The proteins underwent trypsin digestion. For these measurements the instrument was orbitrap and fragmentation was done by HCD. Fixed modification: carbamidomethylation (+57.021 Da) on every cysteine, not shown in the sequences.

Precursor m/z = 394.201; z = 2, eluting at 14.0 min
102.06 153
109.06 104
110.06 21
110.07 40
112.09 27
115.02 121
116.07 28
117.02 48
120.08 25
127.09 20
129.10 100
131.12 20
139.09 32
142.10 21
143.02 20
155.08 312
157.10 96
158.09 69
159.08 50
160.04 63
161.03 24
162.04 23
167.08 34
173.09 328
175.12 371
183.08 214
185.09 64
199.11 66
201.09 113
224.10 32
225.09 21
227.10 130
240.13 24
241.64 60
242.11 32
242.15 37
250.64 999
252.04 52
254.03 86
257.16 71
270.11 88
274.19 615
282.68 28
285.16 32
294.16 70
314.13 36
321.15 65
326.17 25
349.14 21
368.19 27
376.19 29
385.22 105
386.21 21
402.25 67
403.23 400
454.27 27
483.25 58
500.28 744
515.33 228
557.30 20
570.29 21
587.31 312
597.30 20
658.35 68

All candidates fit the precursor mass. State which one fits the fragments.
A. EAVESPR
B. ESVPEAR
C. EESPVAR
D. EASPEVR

Option: D; peptide: EASPEVR.

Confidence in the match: 99%
Annotated peaks: 250.64 is y4^2, 500.28 is y4, 274.19 is y2, 403.23 is y3, 175.12 is y1, 173.09 is a2, 587.31 is y5, 183.08 is b2-H2O, 102.06 is a1, 227.10 is internal-PE, 201.09 is b2, 385.22 is y3-H2O, 157.10 is internal-SP-CO, 270.11 is b3-H2O, 257.16 is y2-NH3, 294.16 is y5^2, 158.09 is y1-NH3, 658.35 is y6, 199.11 is internal-PE-CO, 185.09 is internal-SP, 241.64 is y4-H2O^2, 483.25 is y4-NH3, 159.08 is internal-AS, 314.13 is internal-SPE, 167.08 is internal-SP-H2O, 285.16 is y5-H2O^2, 112.09 is immonium R-NH3, 326.17 is internal-PEV